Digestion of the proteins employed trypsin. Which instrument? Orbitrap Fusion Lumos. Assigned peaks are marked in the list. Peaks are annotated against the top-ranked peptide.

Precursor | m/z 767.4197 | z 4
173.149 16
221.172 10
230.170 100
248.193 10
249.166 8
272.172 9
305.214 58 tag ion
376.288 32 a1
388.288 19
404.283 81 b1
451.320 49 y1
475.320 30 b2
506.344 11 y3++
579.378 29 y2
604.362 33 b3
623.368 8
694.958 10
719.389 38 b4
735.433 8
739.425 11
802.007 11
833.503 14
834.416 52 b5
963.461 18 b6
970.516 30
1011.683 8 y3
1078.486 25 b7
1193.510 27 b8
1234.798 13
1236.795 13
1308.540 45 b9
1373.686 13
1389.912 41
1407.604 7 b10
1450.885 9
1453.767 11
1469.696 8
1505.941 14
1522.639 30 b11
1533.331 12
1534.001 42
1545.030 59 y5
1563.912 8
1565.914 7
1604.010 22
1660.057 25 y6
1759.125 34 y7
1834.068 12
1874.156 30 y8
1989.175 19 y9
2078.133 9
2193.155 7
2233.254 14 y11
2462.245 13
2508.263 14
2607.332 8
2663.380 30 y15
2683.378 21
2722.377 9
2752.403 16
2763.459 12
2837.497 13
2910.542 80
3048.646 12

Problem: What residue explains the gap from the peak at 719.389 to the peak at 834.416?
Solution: The gap is 115.027, which matches aspartate (D), residue mass 115.027.

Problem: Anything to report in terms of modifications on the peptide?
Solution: Yes, the peptide bears a TMTpro tag on the N-terminus, a TMTpro tag on K13, a TMTpro tag on K14 and a TMTpro tag on K16.

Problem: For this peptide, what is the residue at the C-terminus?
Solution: The residue is lysine (K).

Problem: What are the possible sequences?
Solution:
- (+304.21)-VAEDDEDDDVDTK(+304.21)K(+304.21)QK(+304.21) | secure, 99%

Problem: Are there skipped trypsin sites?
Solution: Yes; the enzyme missed 2, after K13 and K14.

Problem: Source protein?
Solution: Prothymosin alpha (Ptma, P26350), residues 91 to 106; the same sequence is also encoded elsewhere (other genes: 1).

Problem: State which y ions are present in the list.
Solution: y1, y2, y3, y5, y6, y7, y8, y9, y11 and y15.